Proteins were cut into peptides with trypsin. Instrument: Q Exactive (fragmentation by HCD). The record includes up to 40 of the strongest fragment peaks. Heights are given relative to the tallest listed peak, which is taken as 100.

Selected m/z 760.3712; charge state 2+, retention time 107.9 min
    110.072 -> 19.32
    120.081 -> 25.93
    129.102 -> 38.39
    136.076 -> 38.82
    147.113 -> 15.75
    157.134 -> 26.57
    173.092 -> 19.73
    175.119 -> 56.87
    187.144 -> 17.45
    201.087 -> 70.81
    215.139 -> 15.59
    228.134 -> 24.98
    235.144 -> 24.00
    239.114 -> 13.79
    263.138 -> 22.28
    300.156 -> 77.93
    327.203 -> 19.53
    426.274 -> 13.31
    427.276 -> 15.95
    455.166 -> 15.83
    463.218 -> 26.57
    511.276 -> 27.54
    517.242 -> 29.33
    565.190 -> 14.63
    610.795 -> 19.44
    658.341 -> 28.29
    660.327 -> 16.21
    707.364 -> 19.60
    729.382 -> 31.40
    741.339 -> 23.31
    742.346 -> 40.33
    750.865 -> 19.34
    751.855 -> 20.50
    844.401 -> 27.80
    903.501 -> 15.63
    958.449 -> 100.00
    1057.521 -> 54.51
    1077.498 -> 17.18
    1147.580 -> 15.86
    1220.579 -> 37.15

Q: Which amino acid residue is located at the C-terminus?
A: R, that is, arginine.

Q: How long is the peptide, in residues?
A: It contains 14 residues.

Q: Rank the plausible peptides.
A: AEVYVNDAFGAAHR
Certainty: near certain

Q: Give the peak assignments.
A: imm(H) at 110.072, imm(F) at 120.081, imm(Y) at 136.076, a(2)+ at 173.092, y(1)+ at 175.119, b(2)+ at 201.087, int. VY-CO at 235.144, int. VY at 263.138, b(3)+ at 300.156, b(4)+ at 463.218, y(5)+ at 511.276, y(11)++ at 610.795, y(6)+ at 658.341, y(12)++ at 660.327, y(7)+ at 729.382, prec-NH3++ at 751.855, y(8)+ at 844.401, y(9)+ at 958.449, y(10)+ at 1057.521, y(11)+ at 1220.579

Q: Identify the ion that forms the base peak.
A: That's y(9)+ at m/z 958.449, in other words the last 9 residues (NDAFGAAHR), charge 1+.